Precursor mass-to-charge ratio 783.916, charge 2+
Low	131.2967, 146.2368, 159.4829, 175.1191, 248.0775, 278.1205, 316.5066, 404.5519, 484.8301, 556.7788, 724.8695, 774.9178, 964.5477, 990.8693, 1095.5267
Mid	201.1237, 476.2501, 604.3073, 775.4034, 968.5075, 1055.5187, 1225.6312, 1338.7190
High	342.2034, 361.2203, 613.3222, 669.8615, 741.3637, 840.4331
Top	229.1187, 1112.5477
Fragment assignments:
175.1191: y_1
201.1237: a_2
229.1187: b_2
342.2034: b_3
361.2203: y_3
476.2501: y_4
556.7788: y_10++
604.3073: y_5
613.3222: y_11++
669.8615: y_12++
741.3637: y_6
774.9178: p-H2O++
775.4034: p-NH3++
840.4331: y_7
1055.5187: y_9
1095.5267: y_10-NH3
1112.5477: y_10
1225.6312: y_11
1338.7190: y_12
Top hit: VELLGSQVHQDSVR, 0.99
Mods: none
Chemical formula: C66H111N21O23
Theoretical neutral mass: 1565.8162 Da
Observed mass: 1565.817 Da
Order not shown by the fragments: V1-E2, S6-Q7, S12-V13

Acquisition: Source species: Homo sapiens. Frag. method: HCD.